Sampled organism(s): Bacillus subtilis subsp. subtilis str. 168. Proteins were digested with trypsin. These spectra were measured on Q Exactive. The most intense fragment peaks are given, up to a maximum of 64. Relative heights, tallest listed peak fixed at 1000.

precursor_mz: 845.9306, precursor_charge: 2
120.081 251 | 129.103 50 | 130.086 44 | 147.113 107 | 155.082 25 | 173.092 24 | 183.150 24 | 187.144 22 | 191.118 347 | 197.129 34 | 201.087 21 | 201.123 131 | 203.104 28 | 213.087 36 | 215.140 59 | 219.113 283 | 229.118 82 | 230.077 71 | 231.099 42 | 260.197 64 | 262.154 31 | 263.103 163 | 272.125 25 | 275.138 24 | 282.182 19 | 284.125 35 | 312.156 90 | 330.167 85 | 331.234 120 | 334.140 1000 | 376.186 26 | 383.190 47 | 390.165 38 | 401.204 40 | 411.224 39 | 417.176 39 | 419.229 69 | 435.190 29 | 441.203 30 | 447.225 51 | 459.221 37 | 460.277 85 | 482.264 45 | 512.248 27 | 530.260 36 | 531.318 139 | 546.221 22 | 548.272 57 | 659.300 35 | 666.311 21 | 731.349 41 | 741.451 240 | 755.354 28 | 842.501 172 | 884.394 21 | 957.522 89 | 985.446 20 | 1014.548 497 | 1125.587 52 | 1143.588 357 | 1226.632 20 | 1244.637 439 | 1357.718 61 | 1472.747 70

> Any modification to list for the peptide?
Nope.

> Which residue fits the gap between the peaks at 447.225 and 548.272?
The interval measures 101.047 and matches threonine (T), residue mass 101.048.

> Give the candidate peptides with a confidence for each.
AFDLTEGDTPIAEALK
Estimated confidence: very strong, 99%

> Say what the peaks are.
334.140 b3+; 1014.548 y10+; 1244.637 y12+; 1143.588 y11+; 191.118 a2+; 219.113 b2+; 120.081 Imm-F; 741.451 y7+; 842.501 y8+; 263.103 FD internal; 531.318 y5+; 201.123 DL-CO internal; 331.234 y3+; 147.113 y1+; 312.156 DLT-H2O internal; 957.522 y9+; 330.167 DLT internal; 460.277 y4+; 229.118 DL internal; 1472.747 y14+; 419.229 a4+; 260.197 y2+; 1357.718 y13+; 215.140 LT internal; 548.272 b5+; 1125.587 y11-H2O+; 447.225 b4+; 129.103 y1-H2O+; 482.264 PIAEA internal; 130.086 y1-NH3+; 231.099 TE internal; 401.204 LTEG internal; 411.224 PIAE internal; 530.260 b5-H2O+; 213.087 TE-H2O internal; 659.300 b6-H2O+; 197.129 LT-H2O internal; 203.104 TE-CO internal; 376.186 FDL internal; 272.125 AEA internal; 173.092 AE-CO internal; 187.144 LT-CO internal; 201.087 AE internal; 1226.632 y12-H2O+; 282.182 PIA internal

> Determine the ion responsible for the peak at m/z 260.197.
It is y2+ at m/z 260.197: the last 2 residues (LK), charge 1+.